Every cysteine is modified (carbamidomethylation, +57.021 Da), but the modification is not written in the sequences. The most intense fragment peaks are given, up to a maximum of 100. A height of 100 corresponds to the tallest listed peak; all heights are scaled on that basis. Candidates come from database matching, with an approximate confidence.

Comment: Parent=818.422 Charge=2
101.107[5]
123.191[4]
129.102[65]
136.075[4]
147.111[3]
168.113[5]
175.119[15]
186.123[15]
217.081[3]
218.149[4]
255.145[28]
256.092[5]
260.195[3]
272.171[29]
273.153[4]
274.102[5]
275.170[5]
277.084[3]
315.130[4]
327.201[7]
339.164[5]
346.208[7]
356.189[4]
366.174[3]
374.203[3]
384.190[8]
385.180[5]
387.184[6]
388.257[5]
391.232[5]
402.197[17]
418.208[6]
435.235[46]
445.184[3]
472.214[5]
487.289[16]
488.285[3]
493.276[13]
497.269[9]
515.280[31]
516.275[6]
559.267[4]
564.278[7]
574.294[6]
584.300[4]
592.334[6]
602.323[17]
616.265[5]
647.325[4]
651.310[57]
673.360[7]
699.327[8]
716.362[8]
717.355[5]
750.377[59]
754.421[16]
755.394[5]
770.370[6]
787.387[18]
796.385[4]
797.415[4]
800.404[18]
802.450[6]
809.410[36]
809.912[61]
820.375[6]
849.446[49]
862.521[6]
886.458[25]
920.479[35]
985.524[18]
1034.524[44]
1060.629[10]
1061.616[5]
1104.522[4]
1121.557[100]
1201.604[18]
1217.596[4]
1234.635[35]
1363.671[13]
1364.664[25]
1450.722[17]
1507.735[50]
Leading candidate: KGSELSNAVVSEYPR (secure, 99%)
Modifications: none
Formula: C70H114N20O25
Theoretical neutral mass: 1634.8264 Da
Matched intensity: 78%
Observed mass: 1634.829 Da
Fragment assignments: 101.11 (a1); 136.08 (immonium Y); 168.11 (b2-H2O); 175.12 (y1); 186.12 (b2); 217.08 (int(SE)); 255.15 (b3-H2O); 256.09 (int(GSE-H2O)); 272.17 (y2); 273.15 (b3); 274.10 (int(GSE)); 374.20 (a4); 384.19 (b4-H2O); 387.18 (int(GSEL)); 402.20 (b4); 418.21 (y3-NH3); 435.24 (y3); 487.29 (a5); 493.28 (b10 2+); 497.27 (b5-H2O); 515.28 (b5); 564.28 (y4); 584.30 (b6-H2O); 651.31 (y5); 699.33 (b7-NH3); 716.36 (b7); 717.36 (y13-NH3 2+); 750.38 (y6); 770.37 (b8-NH3); 787.39 (b8); 809.41 (p-H2O 2+); 809.91 (p-NH3 2+); 849.45 (y7); 886.46 (b9); 920.48 (y8); 985.52 (b10); 1034.52 (y9); 1104.52 (y10-NH3); 1121.56 (y10); 1201.60 (b12); 1217.60 (y11-NH3); 1234.64 (y11); 1363.67 (y12); 1364.66 (b13); 1450.72 (y13); 1507.74 (y14)

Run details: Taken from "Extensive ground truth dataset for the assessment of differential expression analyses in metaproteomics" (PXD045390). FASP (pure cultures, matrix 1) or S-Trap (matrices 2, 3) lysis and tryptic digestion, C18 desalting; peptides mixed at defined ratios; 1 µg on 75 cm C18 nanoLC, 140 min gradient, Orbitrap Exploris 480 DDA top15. The protease used was trypsin. Spectra from Orbitrap Exploris 480, fragmentation method HCD.